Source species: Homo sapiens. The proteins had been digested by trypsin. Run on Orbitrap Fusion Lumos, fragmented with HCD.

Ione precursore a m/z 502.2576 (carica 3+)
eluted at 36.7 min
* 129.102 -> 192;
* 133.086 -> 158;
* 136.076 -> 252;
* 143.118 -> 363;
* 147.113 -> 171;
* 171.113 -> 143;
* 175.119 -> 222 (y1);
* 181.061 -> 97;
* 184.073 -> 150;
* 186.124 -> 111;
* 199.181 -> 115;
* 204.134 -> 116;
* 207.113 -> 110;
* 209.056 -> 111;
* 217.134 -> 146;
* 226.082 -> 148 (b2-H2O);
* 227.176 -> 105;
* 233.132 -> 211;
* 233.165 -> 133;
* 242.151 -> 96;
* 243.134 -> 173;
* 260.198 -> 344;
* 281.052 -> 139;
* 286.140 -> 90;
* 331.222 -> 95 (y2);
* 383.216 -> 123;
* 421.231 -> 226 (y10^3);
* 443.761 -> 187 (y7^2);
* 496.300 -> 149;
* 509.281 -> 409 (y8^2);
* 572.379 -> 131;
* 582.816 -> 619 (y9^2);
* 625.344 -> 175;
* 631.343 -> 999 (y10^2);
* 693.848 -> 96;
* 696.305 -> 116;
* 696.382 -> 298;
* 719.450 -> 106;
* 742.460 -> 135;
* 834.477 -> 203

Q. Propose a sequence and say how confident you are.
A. ENPFMLLEAERR 99%